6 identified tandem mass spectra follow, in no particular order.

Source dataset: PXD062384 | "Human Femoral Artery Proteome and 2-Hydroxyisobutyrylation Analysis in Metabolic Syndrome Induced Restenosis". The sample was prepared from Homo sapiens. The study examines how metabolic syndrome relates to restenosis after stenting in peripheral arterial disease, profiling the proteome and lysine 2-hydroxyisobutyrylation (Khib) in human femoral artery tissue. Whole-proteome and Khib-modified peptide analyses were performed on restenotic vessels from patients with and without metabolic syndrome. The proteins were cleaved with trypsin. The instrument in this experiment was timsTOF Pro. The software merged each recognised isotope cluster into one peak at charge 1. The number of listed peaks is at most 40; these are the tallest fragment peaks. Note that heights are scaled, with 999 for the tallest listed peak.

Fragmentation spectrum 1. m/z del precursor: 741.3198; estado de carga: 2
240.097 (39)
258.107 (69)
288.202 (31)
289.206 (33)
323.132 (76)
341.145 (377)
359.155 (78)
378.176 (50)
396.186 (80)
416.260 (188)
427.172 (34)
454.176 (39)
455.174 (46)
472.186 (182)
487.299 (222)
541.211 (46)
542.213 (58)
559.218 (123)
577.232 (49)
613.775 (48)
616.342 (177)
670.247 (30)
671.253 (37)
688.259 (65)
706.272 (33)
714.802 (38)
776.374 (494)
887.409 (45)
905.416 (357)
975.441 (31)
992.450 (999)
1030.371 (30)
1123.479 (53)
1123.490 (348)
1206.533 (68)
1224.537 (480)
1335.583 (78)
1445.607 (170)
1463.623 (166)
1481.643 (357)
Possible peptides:
- EQTMSEC[+57.0215]EAGALR	confident, 99%
Mass error: -2.4 ppm | Intensity explained: 81% | Protein match: Complement component C7 (C7, P10643) | Precursor neutral mass: 1480.625 Da
Peaks accounted for: 240.097 b2-H2O, 258.107 b2, 288.202 y2, 341.145 b3-H2O, 359.155 b3, 416.260 y4, 472.186 b4-H2O, 487.299 y5, 559.218 b5-H2O, 577.232 b5, 616.342 y6, 688.259 b6-H2O, 706.272 b6, 776.374 y7, 887.409 y8-H2O, 905.416 y8, 992.450 y9, 1123.490 y10, 1206.533 y11-H2O, 1224.537 y11, 1481.643 precursor

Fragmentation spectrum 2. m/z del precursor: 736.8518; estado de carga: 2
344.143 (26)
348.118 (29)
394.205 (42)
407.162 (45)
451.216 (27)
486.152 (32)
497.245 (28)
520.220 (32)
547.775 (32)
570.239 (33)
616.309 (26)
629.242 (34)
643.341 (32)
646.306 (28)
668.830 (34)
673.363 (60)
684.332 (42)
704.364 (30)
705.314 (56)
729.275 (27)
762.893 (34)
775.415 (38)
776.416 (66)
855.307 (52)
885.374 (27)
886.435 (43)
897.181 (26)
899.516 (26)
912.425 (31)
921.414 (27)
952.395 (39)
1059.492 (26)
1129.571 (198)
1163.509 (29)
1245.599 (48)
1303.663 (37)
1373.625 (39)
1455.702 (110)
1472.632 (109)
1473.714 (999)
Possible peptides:
- DLDPEQGHTVYAK	probable, 90%
Mass error: -3.6 ppm | Intensity explained: 13% | Protein match: Atrial natriuretic peptide receptor 1 (NPR1, P16066) | Precursor neutral mass: 1471.689 Da
Peaks accounted for: 344.143 b3, 570.239 b5, 775.415 y7, 886.435 y8-NH3, 1129.571 y10

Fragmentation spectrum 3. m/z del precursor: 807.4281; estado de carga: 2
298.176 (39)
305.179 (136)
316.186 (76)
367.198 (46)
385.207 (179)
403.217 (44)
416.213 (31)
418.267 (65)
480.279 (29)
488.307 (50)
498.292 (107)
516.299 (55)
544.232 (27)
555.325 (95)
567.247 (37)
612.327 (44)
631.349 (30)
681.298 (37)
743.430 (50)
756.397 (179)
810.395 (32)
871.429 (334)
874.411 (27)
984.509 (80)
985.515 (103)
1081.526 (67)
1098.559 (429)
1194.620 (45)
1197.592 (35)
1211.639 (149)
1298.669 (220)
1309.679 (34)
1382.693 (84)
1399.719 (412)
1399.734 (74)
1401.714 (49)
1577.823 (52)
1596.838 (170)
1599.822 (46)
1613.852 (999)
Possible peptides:
- TITSLNLDSNHITGK	confident, 99%
Mass error: -0.2 ppm | Intensity explained: 83% | Protein match: Leiomodin-1 (LMOD1, P29536) | Precursor neutral mass: 1612.842 Da
Peaks accounted for: 298.176 b3-H2O, 305.179 y3, 316.186 b3, 385.207 b4-H2O, 403.217 b4, 416.213 internal TSLN, 418.267 y4, 488.307 a5, 498.292 b5-H2O, 516.299 b5, 555.325 y5, 612.327 b6-H2O, 743.430 b7, 756.397 y7, 871.429 y8, 984.509 y9, 1081.526 y10-NH3, 1098.559 y10, 1194.620 y11-NH3, 1211.639 y11, 1298.669 y12, 1309.679 b12, 1382.693 y13-NH3, 1399.719 y13, 1613.852 precursor

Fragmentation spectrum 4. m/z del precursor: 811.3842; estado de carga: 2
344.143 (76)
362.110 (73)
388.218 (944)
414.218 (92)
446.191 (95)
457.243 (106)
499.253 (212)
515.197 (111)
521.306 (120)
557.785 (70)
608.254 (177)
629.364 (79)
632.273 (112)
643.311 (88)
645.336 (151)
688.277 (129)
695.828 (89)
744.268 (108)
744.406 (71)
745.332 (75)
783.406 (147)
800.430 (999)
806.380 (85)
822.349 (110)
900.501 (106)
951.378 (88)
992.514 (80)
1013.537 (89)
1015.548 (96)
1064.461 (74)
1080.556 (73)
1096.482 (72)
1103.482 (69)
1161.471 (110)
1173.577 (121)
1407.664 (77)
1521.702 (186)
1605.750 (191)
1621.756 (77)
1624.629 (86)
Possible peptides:
- DVFSC[+57.0215]NVGNLQPGSK	probable, 90%
Mass error: -1.7 ppm | Intensity explained: 48% | Protein match: von Willebrand factor A domain-containing protein 5A (VWA5A, O00534) | Precursor neutral mass: 1620.754 Da
Peaks accounted for: 388.218 y4, 499.253 y5-NH3, 629.364 y6, 695.828 y13-NH3++, 783.406 y8-NH3, 800.430 y8, 822.349 b7, 1013.537 y10, 1173.577 y11, 1407.664 y13

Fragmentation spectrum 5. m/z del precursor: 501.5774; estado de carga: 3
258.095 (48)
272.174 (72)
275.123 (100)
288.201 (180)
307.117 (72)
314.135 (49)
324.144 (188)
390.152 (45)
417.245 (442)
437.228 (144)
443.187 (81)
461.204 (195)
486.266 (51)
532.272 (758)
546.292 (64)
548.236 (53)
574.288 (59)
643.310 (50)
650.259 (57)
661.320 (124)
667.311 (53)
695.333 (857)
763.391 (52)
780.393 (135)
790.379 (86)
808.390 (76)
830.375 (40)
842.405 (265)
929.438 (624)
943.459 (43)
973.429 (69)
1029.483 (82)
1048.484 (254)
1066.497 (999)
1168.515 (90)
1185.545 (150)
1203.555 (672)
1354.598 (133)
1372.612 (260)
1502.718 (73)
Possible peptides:
- RM[+15.9949]KWHSEDEIR	probable, 90%
Mass error: +0.5 ppm | Intensity explained: 24% | Protein match: Nuclear RNA export factor 2 (NXF2, Q9GZY0) | Precursor neutral mass: 1501.710 Da
Peaks accounted for: 288.201 y2, 417.245 y3, 532.272 y4, 643.310 y5-H2O, 661.320 y5, 842.405 b6, 1502.718 precursor

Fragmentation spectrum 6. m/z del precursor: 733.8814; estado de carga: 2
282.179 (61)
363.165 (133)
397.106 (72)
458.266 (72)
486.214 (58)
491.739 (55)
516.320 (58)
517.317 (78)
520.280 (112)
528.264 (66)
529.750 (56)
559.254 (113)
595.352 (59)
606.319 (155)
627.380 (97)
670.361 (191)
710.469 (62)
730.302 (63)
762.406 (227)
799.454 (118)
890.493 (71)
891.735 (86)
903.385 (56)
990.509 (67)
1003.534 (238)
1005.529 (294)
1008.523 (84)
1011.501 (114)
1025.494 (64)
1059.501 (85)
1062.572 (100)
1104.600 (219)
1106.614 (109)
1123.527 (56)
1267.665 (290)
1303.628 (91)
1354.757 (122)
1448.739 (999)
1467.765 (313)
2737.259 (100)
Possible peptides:
- QAYVDKLEELMK	confident, 99%
Mass error: -0.3 ppm | Intensity explained: 30% | Protein match: Heat shock protein 105 kDa (HSPH1, Q92598) | Precursor neutral mass: 1465.748 Da
Peaks accounted for: 363.165 b3, 520.280 y4, 559.254 b5-H2O, 762.406 y6, 890.493 y7, 1005.529 y8, 1059.501 b9-NH3, 1104.600 y9, 1267.665 y10, 1303.628 b11-NH3